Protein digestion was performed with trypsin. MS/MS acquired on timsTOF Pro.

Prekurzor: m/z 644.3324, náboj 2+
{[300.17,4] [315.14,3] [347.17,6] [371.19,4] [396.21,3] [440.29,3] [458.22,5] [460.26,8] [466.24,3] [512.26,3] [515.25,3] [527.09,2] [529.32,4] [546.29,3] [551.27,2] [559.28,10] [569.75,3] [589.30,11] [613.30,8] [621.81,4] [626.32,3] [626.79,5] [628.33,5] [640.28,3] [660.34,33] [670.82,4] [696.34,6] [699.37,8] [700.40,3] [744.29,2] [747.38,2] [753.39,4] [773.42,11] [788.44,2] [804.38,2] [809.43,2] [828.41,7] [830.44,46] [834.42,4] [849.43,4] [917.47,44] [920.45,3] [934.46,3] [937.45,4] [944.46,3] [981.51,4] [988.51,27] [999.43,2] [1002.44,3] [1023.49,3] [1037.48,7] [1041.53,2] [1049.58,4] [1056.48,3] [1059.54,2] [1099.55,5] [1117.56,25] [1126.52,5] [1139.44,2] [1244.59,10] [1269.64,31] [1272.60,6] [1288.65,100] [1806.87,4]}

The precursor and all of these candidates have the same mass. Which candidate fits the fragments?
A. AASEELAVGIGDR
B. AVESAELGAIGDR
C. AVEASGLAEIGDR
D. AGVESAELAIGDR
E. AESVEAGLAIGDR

Result: C, AVEASGLAEIGDR. Ion types: b and y; matched: 3 for A, 8 for B, 15 for C, 6 for D and 3 for E.

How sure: firm
Peak labels:
347.17: y3
371.19: b4
460.26: y4
515.25: b6
559.28: y11 2+
589.30: y5
628.33: b7
660.34: y6
699.37: b8
773.42: y7
828.41: b9
830.44: y8
917.47: y9
988.51: y10
1099.55: y11-H2O
1117.56: y11